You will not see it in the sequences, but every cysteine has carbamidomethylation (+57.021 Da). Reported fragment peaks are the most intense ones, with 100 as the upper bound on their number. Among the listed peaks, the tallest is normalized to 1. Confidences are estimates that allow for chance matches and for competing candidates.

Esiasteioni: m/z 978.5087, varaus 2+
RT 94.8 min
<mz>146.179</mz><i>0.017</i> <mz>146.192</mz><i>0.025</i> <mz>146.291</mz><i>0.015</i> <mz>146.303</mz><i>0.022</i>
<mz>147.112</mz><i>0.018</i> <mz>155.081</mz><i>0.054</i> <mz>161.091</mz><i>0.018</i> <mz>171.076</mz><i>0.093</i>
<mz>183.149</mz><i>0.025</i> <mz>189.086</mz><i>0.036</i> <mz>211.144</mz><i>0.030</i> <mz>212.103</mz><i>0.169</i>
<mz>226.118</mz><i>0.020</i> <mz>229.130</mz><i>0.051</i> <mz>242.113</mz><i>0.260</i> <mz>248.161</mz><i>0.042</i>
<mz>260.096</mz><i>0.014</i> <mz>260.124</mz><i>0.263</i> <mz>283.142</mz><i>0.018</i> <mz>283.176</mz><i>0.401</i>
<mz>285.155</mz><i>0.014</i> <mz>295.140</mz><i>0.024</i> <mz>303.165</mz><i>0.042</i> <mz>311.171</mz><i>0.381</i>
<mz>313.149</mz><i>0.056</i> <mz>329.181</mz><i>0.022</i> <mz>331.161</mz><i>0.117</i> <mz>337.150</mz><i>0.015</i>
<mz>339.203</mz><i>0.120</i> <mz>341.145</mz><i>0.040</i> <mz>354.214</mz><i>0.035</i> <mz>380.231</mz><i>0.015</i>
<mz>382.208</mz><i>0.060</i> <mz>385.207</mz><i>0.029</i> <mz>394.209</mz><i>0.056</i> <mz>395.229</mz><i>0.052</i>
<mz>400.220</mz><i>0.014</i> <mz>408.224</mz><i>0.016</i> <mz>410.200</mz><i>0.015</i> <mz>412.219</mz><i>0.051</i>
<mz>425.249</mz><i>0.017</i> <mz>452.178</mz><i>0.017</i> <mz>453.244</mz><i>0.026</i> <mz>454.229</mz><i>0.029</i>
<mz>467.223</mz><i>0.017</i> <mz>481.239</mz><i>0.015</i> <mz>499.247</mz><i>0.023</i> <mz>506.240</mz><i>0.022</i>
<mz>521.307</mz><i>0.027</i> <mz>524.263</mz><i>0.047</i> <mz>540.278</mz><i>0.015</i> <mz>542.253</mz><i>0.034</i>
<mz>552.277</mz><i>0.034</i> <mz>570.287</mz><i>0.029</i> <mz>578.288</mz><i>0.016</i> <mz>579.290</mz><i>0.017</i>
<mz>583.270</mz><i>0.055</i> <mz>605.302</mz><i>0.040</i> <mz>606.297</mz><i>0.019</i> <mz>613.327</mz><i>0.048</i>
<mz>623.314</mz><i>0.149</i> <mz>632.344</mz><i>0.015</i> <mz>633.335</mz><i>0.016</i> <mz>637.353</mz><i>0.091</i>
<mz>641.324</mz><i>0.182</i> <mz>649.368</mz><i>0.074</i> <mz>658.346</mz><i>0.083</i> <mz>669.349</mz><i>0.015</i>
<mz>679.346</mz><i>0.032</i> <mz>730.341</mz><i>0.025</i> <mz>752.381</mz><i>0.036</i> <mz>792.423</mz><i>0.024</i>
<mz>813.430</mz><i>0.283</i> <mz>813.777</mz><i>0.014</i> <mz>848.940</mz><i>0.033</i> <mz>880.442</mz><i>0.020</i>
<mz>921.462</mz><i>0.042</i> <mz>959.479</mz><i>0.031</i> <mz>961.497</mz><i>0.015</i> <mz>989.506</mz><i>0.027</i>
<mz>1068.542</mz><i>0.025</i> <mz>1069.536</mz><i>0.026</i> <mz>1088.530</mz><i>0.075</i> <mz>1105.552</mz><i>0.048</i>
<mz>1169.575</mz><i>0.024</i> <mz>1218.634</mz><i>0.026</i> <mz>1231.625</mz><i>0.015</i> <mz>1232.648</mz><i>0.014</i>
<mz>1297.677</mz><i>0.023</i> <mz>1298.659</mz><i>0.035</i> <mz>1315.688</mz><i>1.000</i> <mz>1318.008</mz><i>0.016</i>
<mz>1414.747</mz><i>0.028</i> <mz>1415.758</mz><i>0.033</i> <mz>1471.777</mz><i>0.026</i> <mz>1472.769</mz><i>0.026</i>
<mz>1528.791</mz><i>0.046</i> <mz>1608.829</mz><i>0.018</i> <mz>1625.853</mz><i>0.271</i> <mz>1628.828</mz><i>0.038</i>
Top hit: TSAAPGGVPLQPQDLEFTK
Match probability: 0.99
Alternatives: none in contention
Chemical formula: C87H138N22O29
Precursor error: +1.5 ppm
Backbone bonds with an ion: 15 of 18
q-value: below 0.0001
Precursor neutral mass: 1955.003 Da
What each peak is:
- 147.112: y1
- 248.161: y2
- 395.229: y3
- 637.353: y5
- 752.381: y6
- 880.442: y7
- 1105.552: y9
- 1218.634: y10
- 1315.688: y11
- 658.346: y11^2+
- 1414.747: y12
- 1471.777: y13
- 1528.791: y14
- 1625.853: y15
- 813.430: y15^2+
- 848.940: y16^2+
- 189.086: b2
- 260.124: b3
- 331.161: b4
- 542.253: b7
- 641.324: b8
- 959.479: y8-H2O
- 1088.530: y9-NH3
- 1297.677: y11-H2O
- 1298.659: y11-NH3
- 1608.829: y15-NH3
- 171.076: b2-H2O
- 242.113: b3-H2O
- 313.149: b4-H2O
- 410.200: b5-H2O
- 467.223: b6-H2O
- 623.314: b8-H2O
- 961.497: b11-H2O
- 161.091: a2
- 303.165: a4
- 613.327: a8
- 155.081: internal PG
- 183.149: internal PL-CO
- 211.144: internal PL
- 212.103: internal PGG
- 226.118: internal QP
- 311.171: internal PGGV
- 339.203: internal PLQ
- 341.145: internal PQD
- 408.224: internal PGGVP
- 454.229: internal PQDL
- 521.307: internal PGGVPL
- 583.270: internal PQDLE
- 730.341: internal PQDLEF
- 1415.758: y12 M+1
- 1472.769: y13 M+1

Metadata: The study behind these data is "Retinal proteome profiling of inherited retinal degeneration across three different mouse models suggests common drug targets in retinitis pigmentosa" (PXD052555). Taxonomy: Mus musculus. The sample: material: retina; genotype: wild type; health: healthy; time: postnatal day 38; setting: dark rearing to postnatal day 28, then cyclic light rearing for 9 days; sex: female. The protease here was trypsin. How were the spectra acquired? On Q Exactive, using HCD.